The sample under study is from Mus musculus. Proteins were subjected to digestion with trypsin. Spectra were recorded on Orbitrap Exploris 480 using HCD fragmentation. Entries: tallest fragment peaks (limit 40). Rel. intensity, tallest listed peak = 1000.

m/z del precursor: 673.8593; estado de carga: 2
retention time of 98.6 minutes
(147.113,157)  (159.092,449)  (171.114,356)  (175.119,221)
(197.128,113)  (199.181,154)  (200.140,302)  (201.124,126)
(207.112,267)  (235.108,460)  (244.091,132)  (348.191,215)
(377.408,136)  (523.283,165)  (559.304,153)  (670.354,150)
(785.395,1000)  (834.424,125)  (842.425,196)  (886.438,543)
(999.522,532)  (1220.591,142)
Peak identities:
y1: 175.119
y4: 559.304
y6: 785.395
y7: 886.438
y8: 999.522
b2: 235.108
b3: 348.191
a2: 207.112
imm W: 159.092
Peptide: YAILTPETWPR (0.99)
Molecular formula: C64H95N15O17 | Explained intensity: 63% | Bonds covered: 6 of 10 | Taxon: Mus musculus